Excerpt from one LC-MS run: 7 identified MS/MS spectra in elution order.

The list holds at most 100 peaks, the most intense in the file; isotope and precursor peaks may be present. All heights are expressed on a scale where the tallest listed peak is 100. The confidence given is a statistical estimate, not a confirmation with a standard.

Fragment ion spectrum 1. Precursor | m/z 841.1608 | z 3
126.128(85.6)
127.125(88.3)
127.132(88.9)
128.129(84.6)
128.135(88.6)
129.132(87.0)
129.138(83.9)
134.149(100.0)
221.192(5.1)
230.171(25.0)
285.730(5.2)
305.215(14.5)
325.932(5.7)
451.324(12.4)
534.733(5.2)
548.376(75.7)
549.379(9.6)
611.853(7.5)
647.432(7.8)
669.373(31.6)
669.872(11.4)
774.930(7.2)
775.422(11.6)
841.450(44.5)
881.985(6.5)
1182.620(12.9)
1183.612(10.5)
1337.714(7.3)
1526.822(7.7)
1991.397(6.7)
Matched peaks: y1 +K(tmtpro) 451.32, y2 +P 548.38, y3 +V 647.43, b6++ 611.85, b7 +D 1337.71, b7++ 669.37, b9++ +PN 774.93, tag ion 305.22, tag reporter 126.13, tag reporter 127.13, tag reporter 127.13, tag reporter 128.13, tag reporter 128.14, tag reporter 129.13, tag reporter 129.14, tag reporter 134.15, y2 M+1 549.38, b7++ M+1 669.87
Rank 1: (tmtpro)-AENK(tmtpro)GNDPNVNIVPK(tmtpro) (prob. 0.90)
From protein: Protein PRRC2C (Prrc2c, Q3TLH4)
Location: 67-81

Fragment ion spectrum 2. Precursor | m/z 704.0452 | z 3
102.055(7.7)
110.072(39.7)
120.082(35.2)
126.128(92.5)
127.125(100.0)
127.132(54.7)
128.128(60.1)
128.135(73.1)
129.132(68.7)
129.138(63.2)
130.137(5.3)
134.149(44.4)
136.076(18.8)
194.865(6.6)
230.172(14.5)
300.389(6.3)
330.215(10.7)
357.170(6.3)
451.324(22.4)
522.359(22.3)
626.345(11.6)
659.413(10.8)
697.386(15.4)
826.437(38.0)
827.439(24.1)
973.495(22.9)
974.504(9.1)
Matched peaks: y1 +K(tmtpro) 451.32, y2 +A 522.36, y3 +H 659.41, y3++ 330.22, b3 +(tmtpro)-TYG 626.35, b4 +A 697.39, b5 +E 826.44, b6 +F 973.50, immonium E 102.06, immonium H 110.07, immonium F 120.08, immonium Y 136.08, tag reporter 126.13, tag reporter 127.13, tag reporter 127.13, tag reporter 128.13, tag reporter 128.14, tag reporter 129.13, tag reporter 129.14, tag reporter 130.14, tag reporter 134.15, b5 M+1 827.44, b6 M+1 974.50
Rank 1: (tmtpro)-TYGAEFVYSEHAK(tmtpro) (prob. 0.99)
From protein: DnaJ heat shock protein family (Hsp40) member C13 (Dnajc13, D4AFX7)
Location: 1677-1689

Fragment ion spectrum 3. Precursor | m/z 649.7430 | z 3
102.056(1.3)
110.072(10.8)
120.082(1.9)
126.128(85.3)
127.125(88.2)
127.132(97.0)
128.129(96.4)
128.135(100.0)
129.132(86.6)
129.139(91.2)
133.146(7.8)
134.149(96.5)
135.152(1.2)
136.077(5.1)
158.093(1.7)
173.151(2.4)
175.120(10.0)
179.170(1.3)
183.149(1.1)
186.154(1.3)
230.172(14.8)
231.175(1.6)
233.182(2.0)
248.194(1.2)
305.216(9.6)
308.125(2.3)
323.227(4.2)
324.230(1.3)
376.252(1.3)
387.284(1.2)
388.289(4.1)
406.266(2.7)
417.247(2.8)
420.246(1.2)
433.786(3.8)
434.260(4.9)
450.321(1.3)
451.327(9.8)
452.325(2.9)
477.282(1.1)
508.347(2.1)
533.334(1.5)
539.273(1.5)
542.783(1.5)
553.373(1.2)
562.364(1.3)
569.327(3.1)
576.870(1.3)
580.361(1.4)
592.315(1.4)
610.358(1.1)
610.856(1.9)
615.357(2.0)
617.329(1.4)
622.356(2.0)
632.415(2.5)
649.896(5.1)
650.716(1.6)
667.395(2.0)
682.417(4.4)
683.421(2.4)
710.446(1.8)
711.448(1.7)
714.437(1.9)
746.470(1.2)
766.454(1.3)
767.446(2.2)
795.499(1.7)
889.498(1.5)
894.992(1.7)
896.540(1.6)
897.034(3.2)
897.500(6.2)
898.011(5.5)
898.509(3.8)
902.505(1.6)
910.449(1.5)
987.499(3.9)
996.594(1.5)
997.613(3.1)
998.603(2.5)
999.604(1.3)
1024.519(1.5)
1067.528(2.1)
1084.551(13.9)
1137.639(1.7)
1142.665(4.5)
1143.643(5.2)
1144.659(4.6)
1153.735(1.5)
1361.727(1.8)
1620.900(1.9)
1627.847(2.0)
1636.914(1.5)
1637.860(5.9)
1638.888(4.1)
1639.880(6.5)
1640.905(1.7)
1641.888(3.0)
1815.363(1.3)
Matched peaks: y1 +K(tmtpro) 451.33, y2 +G 508.35, y5++ +PDK(tmtpro) 576.87, b1 +(tmtpro)-T 406.27, b2 +Y 569.33, b3 +L 682.42, b4 +L 795.50, immonium Y 136.08, tag ion 305.22, tag reporter 126.13, tag reporter 127.13, tag reporter 127.13, tag reporter 128.13, tag reporter 128.14, tag reporter 129.13, tag reporter 129.14, tag reporter 133.15, tag reporter 134.15, tag reporter 135.15, b3 M+1 683.42
Rank 1: (tmtpro)-TYLLPDK(tmtpro)GK(tmtpro) (prob. 0.90)
From protein: Synaptotagmin-like protein 2 (Sytl2, Q99N50)
Location: 687-695

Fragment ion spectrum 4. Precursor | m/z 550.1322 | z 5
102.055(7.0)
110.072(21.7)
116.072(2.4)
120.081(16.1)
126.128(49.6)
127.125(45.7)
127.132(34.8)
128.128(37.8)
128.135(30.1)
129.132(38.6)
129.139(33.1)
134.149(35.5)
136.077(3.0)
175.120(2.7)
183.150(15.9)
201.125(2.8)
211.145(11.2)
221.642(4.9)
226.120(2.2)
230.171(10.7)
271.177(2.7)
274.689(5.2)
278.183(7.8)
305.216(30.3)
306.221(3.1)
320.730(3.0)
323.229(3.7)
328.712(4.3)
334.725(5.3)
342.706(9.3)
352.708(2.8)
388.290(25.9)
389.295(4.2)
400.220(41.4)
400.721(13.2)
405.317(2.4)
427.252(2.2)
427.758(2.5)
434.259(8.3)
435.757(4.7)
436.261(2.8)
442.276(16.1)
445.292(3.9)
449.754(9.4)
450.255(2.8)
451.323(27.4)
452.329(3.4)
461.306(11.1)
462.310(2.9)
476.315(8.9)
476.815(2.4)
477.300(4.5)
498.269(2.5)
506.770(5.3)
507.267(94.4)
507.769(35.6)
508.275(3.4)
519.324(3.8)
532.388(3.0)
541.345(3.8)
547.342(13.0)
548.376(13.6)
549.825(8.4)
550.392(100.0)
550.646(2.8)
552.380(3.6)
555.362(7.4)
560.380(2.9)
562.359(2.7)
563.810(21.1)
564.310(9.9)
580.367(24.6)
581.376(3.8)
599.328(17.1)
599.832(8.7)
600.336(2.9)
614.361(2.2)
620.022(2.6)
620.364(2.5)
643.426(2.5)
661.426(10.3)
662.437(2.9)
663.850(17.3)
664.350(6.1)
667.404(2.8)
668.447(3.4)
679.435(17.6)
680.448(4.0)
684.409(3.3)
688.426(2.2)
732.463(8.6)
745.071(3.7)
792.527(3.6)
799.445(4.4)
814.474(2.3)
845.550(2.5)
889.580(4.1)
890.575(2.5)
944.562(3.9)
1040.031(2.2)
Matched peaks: y1 +K(tmtpro) 451.32, y2 +E 580.37, y3 +V 679.44, y4 +L 792.53, y5 +P 889.58, y5++ 445.29, b1 +(tmtpro)-E 434.26, b2 +L 547.34, b3 +H 684.41, b3++ 342.71, b4++ +D 400.22, b5++ +V 449.75, b6++ +D 507.27, b7++ +L 563.81, b8++ +A 599.33, b9++ +E 663.85, b11+++ +VK(tmtpro) 620.02, y2-H2O 562.36, y3-H2O 661.43, b6-H2O++ 498.27, internal PL-CO 183.15, internal PL 211.15, internal AEVK(tmtpro) 732.46, immonium E 102.06, immonium H 110.07, tag ion 305.22, tag reporter 126.13, tag reporter 127.13, tag reporter 127.13, tag reporter 128.13, tag reporter 128.14, tag reporter 129.13, tag reporter 129.14, tag reporter 134.15, tag ion M+1 306.22, b4++ M+1 400.72, b5++ M+1 450.26, y1 M+1 452.33, b6++ M+1 507.77, b6++ M+2 508.28, b7++ M+1 564.31, b8++ M+1 599.83, b8++ M+2 600.34, b9++ M+1 664.35
Rank 1: (tmtpro)-ELHDVDLAEVK(tmtpro)PLVEK(tmtpro) (prob. 0.99)
From protein: Protein NDRG1 (Ndrg1, Q62433)
Location: 4-19

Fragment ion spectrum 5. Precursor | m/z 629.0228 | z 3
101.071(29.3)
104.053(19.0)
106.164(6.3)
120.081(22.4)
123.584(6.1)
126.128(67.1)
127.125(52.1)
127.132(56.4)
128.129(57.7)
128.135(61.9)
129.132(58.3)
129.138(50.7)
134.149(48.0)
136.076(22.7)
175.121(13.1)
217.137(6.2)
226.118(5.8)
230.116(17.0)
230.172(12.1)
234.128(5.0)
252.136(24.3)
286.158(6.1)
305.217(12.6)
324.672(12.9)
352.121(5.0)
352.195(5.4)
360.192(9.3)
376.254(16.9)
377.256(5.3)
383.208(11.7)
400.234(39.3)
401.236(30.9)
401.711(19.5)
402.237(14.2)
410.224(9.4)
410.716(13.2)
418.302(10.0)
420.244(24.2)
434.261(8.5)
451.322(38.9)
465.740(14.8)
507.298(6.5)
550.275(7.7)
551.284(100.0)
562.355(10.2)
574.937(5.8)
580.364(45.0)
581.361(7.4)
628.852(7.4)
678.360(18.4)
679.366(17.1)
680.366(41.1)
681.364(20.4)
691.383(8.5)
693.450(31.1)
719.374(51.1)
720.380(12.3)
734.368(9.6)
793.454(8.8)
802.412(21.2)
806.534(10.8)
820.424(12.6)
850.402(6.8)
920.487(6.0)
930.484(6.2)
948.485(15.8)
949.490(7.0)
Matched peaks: y1 +K(tmtpro) 451.32, y2 +E 580.36, y3 +L 693.45, y4 +L 806.53, b1 +(tmtpro)-D 420.24, b2 +M 551.28, b4 +PA 719.37, b5 +T 820.42, b6 +Q 948.49, y2-H2O 562.36, b5-H2O 802.41, a4 691.38, a6 920.49, internal TQ 230.12, immonium Q 101.07, immonium M 104.05, tag ion 305.22, tag reporter 126.13, tag reporter 127.13, tag reporter 127.13, tag reporter 128.13, tag reporter 128.14, tag reporter 129.13, tag reporter 129.14, tag reporter 134.15, b4 M+1 720.38, b6 M+1 949.49
Rank 1: (tmtpro)-DMPATQMLLEK(tmtpro) (prob. 0.99)
From protein: STE20-related kinase adapter protein alpha (Strada, Q3UUJ4)
Location: 281-291

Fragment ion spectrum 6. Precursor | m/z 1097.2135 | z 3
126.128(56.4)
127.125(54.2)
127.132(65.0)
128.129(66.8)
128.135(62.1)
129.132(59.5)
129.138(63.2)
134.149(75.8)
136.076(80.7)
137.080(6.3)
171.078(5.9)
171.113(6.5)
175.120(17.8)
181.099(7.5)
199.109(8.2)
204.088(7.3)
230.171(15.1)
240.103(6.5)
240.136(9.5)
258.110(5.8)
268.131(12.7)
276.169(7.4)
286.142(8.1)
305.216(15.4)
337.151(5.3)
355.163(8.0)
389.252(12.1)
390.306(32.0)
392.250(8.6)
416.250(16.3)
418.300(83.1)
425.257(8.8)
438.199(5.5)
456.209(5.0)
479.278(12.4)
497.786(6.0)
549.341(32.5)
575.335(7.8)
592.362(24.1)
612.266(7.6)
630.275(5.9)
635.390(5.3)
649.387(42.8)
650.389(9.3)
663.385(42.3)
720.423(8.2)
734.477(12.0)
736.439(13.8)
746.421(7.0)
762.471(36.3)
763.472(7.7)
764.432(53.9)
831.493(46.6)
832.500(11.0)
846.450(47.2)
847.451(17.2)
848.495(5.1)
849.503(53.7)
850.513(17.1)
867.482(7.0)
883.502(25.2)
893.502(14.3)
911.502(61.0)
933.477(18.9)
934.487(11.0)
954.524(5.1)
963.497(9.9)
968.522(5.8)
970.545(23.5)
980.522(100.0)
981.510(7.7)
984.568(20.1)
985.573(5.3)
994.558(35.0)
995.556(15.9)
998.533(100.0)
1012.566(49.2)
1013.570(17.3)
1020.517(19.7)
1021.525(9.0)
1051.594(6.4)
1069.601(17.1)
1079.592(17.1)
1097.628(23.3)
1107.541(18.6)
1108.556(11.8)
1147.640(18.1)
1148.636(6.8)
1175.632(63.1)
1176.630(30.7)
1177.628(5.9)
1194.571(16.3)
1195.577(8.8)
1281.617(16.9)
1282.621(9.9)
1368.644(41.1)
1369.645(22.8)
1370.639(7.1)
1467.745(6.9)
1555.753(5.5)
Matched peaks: y1 +R 175.12, y2 +T 276.17, y3 +L 389.25, y4 +W 575.34, y7 +PSS 846.45, y8 +S 933.48, y9 +S 1020.52, y10 +S 1107.54, y11 +S 1194.57, y12 +S 1281.62, y13 +S 1368.64, b1 +(tmtpro)-S 392.25, b2 +S 479.28, b3 +L 592.36, b4 +G 649.39, b5 +L 762.47, b6 +S 849.50, b7 +Y 1012.57, b8 +Y 1175.63, b6-H2O 831.49, b7-H2O 994.56, a5 734.48, a7 984.57, a8 1147.64, internal LG 171.11, internal PT-H2O 181.10, internal PT 199.11, internal PTS-H2O 268.13, internal PTS 286.14, immonium Y 136.08, tag ion 305.22, tag reporter 126.13, tag reporter 127.13, tag reporter 127.13, tag reporter 128.13, tag reporter 128.14, tag reporter 129.13, tag reporter 129.14, tag reporter 134.15, immonium Y M+1 137.08, b4 M+1 650.39, b5 M+1 763.47, b6-H2O M+1 832.50, y7 M+1 847.45, b6 M+1 850.51, y8 M+1 934.49, a7 M+1 985.57, b7-H2O M+1 995.56, b7 M+1 1013.57, y9 M+1 1021.53, a8 M+1 1148.64, b8 M+1 1176.63, b8 M+2 1177.63, y11 M+1 1195.58, y12 M+1 1282.62, y13 M+1 1369.65, y13 M+2 1370.64
Rank 1: (tmtpro)-SSLGLSYYPTSSTSSVSSSSSSPSSWLTR (prob. 0.99)
From protein: Emerin (Emd, O08579)
Location: 176-204

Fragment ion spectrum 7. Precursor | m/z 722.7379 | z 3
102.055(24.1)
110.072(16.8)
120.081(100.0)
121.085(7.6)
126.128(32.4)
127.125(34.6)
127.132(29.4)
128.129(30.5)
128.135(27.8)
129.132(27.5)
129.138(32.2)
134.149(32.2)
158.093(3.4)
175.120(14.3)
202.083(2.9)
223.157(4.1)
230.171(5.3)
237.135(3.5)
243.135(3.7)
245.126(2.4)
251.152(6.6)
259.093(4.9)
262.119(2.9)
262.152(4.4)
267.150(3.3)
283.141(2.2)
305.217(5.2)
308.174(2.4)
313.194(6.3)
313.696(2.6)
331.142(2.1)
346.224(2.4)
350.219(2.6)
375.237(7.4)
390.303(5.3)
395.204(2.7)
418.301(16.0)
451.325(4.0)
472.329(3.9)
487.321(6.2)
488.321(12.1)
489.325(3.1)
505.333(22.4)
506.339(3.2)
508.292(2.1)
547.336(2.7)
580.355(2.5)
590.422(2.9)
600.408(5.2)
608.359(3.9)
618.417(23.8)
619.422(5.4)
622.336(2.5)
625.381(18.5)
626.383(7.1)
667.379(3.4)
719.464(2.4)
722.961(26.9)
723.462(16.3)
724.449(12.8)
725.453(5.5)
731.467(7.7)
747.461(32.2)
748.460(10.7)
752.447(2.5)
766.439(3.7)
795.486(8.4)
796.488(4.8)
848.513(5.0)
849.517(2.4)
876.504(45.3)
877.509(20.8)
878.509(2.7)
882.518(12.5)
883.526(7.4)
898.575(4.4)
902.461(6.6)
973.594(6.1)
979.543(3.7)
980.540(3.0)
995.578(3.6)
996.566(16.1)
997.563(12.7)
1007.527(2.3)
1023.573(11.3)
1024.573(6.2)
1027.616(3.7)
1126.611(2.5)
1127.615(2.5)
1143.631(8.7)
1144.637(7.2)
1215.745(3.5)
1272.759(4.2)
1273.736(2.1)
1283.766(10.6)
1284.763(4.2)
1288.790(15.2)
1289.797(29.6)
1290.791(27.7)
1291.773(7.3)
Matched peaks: y1 +R 175.12, y2 +S 262.15, y3 +L 375.24, y4 +L 488.32, y5 +H 625.38, y5++ 313.19, y6 +V 724.45, y7 +A 795.49, y8 +S 882.52, y9 +N 996.57, y10 +F 1143.63, b1 +(tmtpro)-L 418.30, b2 +S 505.33, b3 +L 618.42, b4 +E 747.46, b5 +E 876.50, b6 +F 1023.57, y1-NH3 158.09, y2-NH3 245.13, y5-NH3 608.36, y9-NH3 979.54, y10-NH3 1126.61, b2-H2O 487.32, b3-H2O 600.41, a1 390.30, a3 590.42, a4 719.46, a5 848.51, a6 995.58, internal NS 202.08, internal HL-CO 223.16, internal VH 237.14, internal LE 243.14, internal HL 251.15, internal EE 259.09, internal FN 262.12, internal AVH 308.17, internal VHL 350.22, internal SAVH 395.20, immonium E 102.06, immonium H 110.07, immonium F 120.08, tag ion 305.22, tag reporter 126.13, tag reporter 127.13, tag reporter 127.13, tag reporter 128.13, tag reporter 128.14, tag reporter 129.13, tag reporter 129.14, tag reporter 134.15, immonium F M+1 121.09, y5++ M+1 313.70, y4 M+1 489.33, b2 M+1 506.34, b3 M+1 619.42, y5 M+1 626.38, y6 M+1 725.45, b4 M+1 748.46, y7 M+1 796.49, a5 M+1 849.52, b5 M+1 877.51, b5 M+2 878.51, y8 M+1 883.53, y9-NH3 M+1 980.54, y9 M+1 997.56, b6 M+1 1024.57, y10-NH3 M+1 1127.62, y10 M+1 1144.64
Rank 1: (tmtpro)-LSLEEFFNSAVHLLSR (prob. 0.99)
From protein: Kalirin (Kalrn, A2CG49)
Location: 170-185

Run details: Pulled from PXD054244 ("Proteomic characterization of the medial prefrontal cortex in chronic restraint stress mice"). The sample derives from Mus musculus. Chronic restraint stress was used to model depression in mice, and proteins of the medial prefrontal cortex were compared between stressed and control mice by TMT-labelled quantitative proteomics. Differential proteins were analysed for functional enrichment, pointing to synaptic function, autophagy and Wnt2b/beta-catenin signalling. Conditions of this sample: material: medial prefrontal cortex. The enzyme used for digestion was trypsin. Measured on Orbitrap Fusion Lumos.